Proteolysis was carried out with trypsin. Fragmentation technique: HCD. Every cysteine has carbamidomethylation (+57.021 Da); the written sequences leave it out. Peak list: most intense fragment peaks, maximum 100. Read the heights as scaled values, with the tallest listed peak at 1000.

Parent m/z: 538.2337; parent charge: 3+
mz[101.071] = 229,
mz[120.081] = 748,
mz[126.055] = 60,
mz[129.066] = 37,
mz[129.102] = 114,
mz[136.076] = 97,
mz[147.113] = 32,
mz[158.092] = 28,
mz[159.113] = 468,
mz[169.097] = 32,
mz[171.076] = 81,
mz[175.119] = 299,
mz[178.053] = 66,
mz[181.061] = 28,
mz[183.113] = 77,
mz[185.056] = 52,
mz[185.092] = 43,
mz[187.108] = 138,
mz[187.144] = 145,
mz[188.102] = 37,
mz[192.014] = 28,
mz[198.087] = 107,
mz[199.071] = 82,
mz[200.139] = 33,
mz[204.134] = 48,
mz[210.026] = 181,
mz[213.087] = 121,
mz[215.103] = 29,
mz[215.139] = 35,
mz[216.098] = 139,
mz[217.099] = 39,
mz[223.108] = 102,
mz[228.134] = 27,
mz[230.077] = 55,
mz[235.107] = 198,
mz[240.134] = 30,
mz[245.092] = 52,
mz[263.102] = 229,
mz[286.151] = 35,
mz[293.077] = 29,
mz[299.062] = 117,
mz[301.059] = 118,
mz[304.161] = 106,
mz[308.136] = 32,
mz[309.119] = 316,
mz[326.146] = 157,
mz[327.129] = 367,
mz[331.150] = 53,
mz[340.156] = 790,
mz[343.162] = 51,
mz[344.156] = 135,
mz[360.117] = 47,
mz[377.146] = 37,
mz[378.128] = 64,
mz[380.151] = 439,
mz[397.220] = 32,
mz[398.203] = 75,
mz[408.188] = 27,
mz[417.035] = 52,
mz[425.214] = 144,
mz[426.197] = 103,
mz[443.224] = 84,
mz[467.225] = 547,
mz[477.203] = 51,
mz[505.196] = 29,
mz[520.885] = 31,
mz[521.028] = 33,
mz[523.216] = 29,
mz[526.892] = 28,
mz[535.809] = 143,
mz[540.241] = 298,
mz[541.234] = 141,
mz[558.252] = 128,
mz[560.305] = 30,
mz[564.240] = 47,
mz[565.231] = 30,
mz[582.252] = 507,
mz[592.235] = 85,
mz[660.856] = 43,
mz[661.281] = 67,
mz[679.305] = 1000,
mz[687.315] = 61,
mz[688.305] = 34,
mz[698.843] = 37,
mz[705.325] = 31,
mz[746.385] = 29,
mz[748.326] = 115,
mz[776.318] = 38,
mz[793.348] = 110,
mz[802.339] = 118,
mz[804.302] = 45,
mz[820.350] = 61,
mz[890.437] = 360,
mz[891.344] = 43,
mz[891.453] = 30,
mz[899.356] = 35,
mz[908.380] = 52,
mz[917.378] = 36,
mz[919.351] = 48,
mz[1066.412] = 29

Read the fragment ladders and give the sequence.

Precursor m/z 538.2337 at 3+ works out to 1611.679 Da neutral mass.

y fragments, read from the C-terminus, starting with one water and one proton (19.018):
y1 175.119: +156.101 = R
y2 304.161: +129.042 = E
y3 467.225: +163.064 = Y
y4 582.252: +115.027 = D
y5 679.305: +97.053 = P
y6 793.348: +114.043 = N
y7 908.380: +115.032 = D
End of the y ladder to MH+: 704.31 = an unresolved gap

b ladder as read from the N-terminus, with a proton (1.007) as the base:
b2 216.098: +215.091 = a gap that could be N + T, or Q + S
b3 344.156: +128.058 = Q
b4 443.224: +99.068 = V
b5 558.252: +115.028 = D
b6 705.325: +147.073 = F
b7 820.350: +115.025 = D

Together the steps give [215.091 Da]QVDFDNPDYER, with each open stretch written as its mass.

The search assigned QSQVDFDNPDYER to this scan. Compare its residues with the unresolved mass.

The gap of 215.091 is QS, calculated 215.091.
Peptide mass: 1611.680 Da (calculated).

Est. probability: 0.99
Fragment assignments: 679.305 (y5) | 340.156 (y5(2+)) | 120.081 (imm. F) | 467.225 (y3) | 582.252 (y4) | 327.129 (b3-NH3) | 175.119 (y1) | 540.241 (b5-H2O) | 101.071 (a1) | 263.102 (int. DF) | 235.107 (int. DF-CO) | 326.146 (b3-H2O) | 425.214 (b4-H2O) | 216.098 (b2) | 187.108 (int. VD-CO) | 344.156 (b3) | 558.252 (b5) | 213.087 (int. PD) | 802.339 (b7-H2O) | 793.348 (y6) | 198.087 (b2-H2O) | 304.161 (y2) | 426.197 (b4-NH3) | 136.076 (imm. Y) | 443.224 (b4) | 199.071 (b2-NH3) | 378.128 (int. DFD) | 687.315 (b6-H2O) | 820.350 (b7) | 230.077 (int. DN) | 331.150 (y5-H2O(2+)) | 908.380 (y7) | 343.162 (int. QVD) | 564.240 (y4-H2O) | 185.092 (int. PD-CO) | 891.344 (y7-NH3) | 217.099 (b2 13C) | 776.318 (y6-NH3) | 188.102 (a2) | 377.146 (int. FDN) | 286.151 (y2-H2O) | 200.139 (int. QV-CO) | 705.325 (b6) | 565.231 (y4-NH3) | 505.196 (int. PDYE) | 215.103 (int. VD) | 158.092 (y1-NH3) | 228.134 (int. QV)